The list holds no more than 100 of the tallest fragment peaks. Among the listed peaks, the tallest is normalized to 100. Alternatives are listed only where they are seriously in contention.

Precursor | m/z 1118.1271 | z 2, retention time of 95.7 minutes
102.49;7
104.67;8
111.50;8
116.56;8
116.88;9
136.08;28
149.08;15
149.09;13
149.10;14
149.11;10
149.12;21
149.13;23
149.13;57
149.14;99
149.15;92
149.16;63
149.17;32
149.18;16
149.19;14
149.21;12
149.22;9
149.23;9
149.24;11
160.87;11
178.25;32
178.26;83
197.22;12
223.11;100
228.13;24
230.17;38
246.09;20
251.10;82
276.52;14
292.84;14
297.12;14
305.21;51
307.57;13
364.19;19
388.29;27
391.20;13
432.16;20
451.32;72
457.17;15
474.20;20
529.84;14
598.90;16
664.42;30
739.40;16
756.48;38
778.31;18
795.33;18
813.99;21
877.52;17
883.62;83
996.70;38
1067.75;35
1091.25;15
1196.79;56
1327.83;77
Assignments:
mz,ion
451.32,y1 +K[TMTpro]
883.62,y2 +K[TMTpro]
996.70,y3 +I
1067.75,y4 +A
1196.79,y5 +E
1327.83,y6 +M
756.48,y8²⁺ +AI
813.99,y9²⁺ +D
251.10,b2 +SY
364.19,b3 +L
795.33,b7
778.31,b7-NH3
223.11,a2
391.20,internal YLN
432.16,internal NMDA
474.20,internal LNMD
136.08,immonium Y
305.21,cleaved tag
Suggested sequence: SYLNMDAIMEAIK[TMTpro]K[TMTpro] (confidence 0.99)
Formula: C87[13C]14H169N19[15N]4O28S2
Error: +4.3 ppm
Backbone bonds with an ion: 11 of 13
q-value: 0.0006
Precursor neutral mass: 2234.240 Da
Order not fixed by the main ion series: S1-Y2, N4-M5

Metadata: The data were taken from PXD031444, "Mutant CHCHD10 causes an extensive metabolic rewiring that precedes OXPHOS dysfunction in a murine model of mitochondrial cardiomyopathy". Derived from Mus musculus. Recorded for this sample: material: heart. The digest was prepared with trypsin. Instrument: Orbitrap Fusion Lumos; fragmentation: HCD.